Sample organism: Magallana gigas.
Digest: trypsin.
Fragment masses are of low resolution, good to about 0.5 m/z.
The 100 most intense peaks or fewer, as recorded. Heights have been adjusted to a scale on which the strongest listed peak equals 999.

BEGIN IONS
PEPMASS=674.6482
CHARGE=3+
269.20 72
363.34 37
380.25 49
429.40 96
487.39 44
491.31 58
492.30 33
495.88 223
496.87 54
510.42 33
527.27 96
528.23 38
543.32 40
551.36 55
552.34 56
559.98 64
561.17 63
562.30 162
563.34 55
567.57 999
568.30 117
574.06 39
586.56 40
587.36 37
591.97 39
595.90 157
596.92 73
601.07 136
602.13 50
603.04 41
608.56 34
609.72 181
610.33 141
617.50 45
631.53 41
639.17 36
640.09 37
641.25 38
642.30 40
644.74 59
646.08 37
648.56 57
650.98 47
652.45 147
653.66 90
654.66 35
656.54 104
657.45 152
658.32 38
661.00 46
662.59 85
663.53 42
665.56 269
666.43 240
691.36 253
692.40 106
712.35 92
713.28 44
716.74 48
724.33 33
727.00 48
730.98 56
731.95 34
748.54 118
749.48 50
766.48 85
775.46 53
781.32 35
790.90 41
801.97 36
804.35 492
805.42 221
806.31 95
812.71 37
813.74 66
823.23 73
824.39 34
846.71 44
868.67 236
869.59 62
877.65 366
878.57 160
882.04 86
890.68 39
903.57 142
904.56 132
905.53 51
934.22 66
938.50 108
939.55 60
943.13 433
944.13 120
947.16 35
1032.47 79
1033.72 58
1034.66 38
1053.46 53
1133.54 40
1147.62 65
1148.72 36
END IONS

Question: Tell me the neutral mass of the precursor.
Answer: A neutral mass of 2020.923 Da follows from (m/z − 1.00728) × 3.

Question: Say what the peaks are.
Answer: 269.20 = b2 | 491.31 = y4 | 495.88 = b8++ | 527.27 = b4 | 528.23 = b4 M+1 | 562.30 = y5 | 563.34 = y5 M+1 | 609.72 = b10++ | 657.45 = b11-H2O++ | 691.36 = y6 | 692.40 = y6 M+1 | 712.35 = b6 | 713.28 = b6 M+1 | 748.54 = y13++ | 766.48 = b13++ | 804.35 = y7 | 805.42 = y7 M+1 | 877.65 = y15++ | 882.04 = b15++ | 903.57 = y8 | 938.50 = b16++ | 943.13 = y16++ | 1032.47 = y9 | 1147.62 = y10 | 1148.72 = y10 M+1

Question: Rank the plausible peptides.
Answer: HMEEGKYDEVLEAC(cam)ALK
Match confidence: firm, 99%
Competing matches: none in contention

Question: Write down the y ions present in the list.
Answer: y4, y5, y6, y7, y8, y9, y10, y13, y15 and y16.